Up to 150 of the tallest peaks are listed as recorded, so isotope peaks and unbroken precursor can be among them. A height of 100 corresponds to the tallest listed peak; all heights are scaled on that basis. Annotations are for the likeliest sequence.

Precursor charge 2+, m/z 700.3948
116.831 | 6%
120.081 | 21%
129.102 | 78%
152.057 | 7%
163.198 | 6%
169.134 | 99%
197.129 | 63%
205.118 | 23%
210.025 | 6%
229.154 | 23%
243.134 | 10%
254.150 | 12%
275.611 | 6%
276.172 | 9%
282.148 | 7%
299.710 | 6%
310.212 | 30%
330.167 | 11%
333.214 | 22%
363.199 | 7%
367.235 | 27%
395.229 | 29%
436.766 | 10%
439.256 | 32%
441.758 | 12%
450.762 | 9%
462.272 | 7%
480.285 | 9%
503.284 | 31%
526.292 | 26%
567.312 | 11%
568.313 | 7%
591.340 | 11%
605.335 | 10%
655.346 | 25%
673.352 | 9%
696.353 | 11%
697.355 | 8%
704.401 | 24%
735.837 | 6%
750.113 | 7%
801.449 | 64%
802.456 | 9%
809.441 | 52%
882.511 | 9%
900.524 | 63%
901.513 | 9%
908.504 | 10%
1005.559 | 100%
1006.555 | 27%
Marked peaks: 120.081 = immonium F | 205.118 = y2+ | 254.150 = a3+ | 282.148 = b3+ | 310.212 = internal LPV | 330.167 = internal LES | 333.214 = y3+ | 363.199 = internal SFK | 367.235 = a4+ | 395.229 = b4+ | 439.256 = internal PVLE | 462.272 = y4-H2O+ | 480.285 = y4+ | 503.284 = y9++ | 567.312 = y5+ | 568.313 = y5+ M+1 | 591.340 = b6+ | 673.352 = internal PVLESF | 696.353 = y6+ | 697.355 = y6+ M+1 | 809.441 = y7+ | 908.504 = y8+ | 1005.559 = y9+ | 1006.555 = y9+ M+1
Best candidate: (pyro)-QGLLPVLESFKVS
Posterior probability: 0.99
Calculated monoisotopic mass: 1398.7759 Da | Intensity explained: 46% | Bonds covered: 9 of 12 | Source protein: Apolipoprotein A-I (APOA1, P02647) | Species: Homo sapiens | Neutral mass: 1398.775 Da | Order not shown by the fragments: Q1-L3, V12-S13

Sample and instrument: Sample organism: Homo sapiens. Sample conditions: material: lung tissue; clinical group: lung adenocarcinoma tumor; method: nanoLC-MS/MS, Q Exactive Plus, data-dependent, label-free. Frag. method: HCD.